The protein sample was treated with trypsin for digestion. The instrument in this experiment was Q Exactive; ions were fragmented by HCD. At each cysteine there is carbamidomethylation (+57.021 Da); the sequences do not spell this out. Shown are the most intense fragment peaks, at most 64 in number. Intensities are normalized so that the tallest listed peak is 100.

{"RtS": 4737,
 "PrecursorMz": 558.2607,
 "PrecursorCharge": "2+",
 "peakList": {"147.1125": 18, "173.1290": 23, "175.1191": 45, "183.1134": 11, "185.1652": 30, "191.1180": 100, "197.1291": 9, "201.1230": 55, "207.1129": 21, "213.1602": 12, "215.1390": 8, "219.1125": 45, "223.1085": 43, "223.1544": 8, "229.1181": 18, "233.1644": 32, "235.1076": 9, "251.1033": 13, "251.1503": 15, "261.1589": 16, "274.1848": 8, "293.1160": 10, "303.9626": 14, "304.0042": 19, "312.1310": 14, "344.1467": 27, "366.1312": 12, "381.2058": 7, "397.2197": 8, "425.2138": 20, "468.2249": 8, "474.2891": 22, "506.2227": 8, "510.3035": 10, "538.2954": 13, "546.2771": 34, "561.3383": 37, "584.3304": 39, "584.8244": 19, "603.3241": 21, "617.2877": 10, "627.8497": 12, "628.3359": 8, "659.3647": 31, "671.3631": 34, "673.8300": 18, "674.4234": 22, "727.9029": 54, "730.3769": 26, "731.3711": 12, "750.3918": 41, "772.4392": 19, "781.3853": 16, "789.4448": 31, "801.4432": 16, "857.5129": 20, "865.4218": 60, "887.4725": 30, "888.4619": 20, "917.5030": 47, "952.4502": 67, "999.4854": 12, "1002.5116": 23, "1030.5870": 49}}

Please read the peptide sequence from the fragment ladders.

Neutral precursor mass: 1114.507 Da, from m/z 558.2607 at charge 2+.

y ladder, starting at 19.018 for water plus a proton, read from the C-terminus:
y1 175.1191: +156.1013 = R
y3 474.2891: +299.1700 = possibly L/I + W
y4 603.3241: +129.0350 = E
y5 750.3918: +147.0677 = F
y6 865.4218: +115.0300 = D
y7 952.4502: +87.0284 = S
What remains between the final y ion and the whole peptide (MH+)? 163.06 = Y

Start at 1.007 (a proton) and follow the b series from the N-terminus:
b2 251.1033: +250.0960 = possibly S + Y
b3 366.1312: +115.0279 = D

Together the steps give YSDFE{299.1700}R, with each open stretch written as its mass.

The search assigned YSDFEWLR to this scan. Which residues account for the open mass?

The gap of 299.1700 is WL, calculated 299.163.
The peptide's calculated mass is 1114.508 Da.

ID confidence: 99%
Interpreted peaks: 175.1191 y1, 223.1085 a2, 251.1033 b2, 366.1312 b3, 468.2249 y7-17^2+, 474.2891 y3, 603.3241 y4, 750.3918 y5, 865.4218 y6, 952.4502 y7
Probably mixed in: AFLSSHLQDLSTVVR (3+), giving 219.1125 b2, 561.3383 y5, 674.4234 y6, 789.4448 y7, 917.5030 y8, 999.4854 b9, 1030.5870 y9